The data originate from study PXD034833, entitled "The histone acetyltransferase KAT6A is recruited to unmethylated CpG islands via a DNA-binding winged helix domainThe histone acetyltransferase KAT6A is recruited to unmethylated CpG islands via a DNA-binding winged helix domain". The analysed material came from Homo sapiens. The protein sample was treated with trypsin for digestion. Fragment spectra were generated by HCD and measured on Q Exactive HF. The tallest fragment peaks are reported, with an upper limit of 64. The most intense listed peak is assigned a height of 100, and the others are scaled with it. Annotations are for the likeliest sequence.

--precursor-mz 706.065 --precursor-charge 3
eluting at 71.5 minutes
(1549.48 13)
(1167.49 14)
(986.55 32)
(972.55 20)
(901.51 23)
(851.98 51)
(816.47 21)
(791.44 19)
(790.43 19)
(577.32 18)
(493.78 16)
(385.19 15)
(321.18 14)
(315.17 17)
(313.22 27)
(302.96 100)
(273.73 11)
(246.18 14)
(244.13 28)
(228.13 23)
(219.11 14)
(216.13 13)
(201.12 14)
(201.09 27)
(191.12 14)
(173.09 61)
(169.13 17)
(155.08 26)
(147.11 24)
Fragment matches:
147.11 y1
155.08 b2-H2O
173.09 b2
201.12 internal IS
216.13 a3
244.13 b3
315.17 b4
816.47 y15^2+
851.98 y16^2+
901.51 y17^2+
972.55 y19^2+
Suggested sequence: TAAAVAAQSGILDRTISVIMK (prob. 90%)
PTMs: none | Calculated monoisotopic mass: 2115.1722 Da | Bond coverage: 6 of 20 | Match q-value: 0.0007 | Measured neutral mass: 2115.173 Da | Order not shown by the fragments: T1-A2, A7-M20